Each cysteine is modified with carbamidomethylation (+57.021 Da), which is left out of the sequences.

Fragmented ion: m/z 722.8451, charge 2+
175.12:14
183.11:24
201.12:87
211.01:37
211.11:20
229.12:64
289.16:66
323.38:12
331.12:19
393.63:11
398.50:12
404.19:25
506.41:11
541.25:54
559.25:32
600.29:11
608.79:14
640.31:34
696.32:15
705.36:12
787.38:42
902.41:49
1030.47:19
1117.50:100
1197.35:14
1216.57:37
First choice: EVVSQDFVHDNR (prob. 99%)
Modifications: none
Molecular formula: C61H93N19O22
Mass error: +1.0 ppm
Specificity: one end was not made by the enzyme
Order not fixed by the main ion series: E1-V2
Labelled peaks:
175.12  y1+
201.12  a2+
211.11  b2-H2O+
229.12  b2+
289.16  y2+
331.12  int. SQD
404.19  y3+
541.25  y4+
559.25  y9++
608.79  y10++
640.31  y5+
787.38  y6+
902.41  y7+
1030.47  y8+
1117.50  y9+
1216.57  y10+

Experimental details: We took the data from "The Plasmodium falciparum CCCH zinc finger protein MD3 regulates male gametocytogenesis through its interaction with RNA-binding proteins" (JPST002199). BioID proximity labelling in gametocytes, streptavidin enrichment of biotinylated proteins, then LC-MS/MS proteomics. Sample conditions: organism: Plasmodium falciparum. The protease here was trypsin. Fragmented using HCD.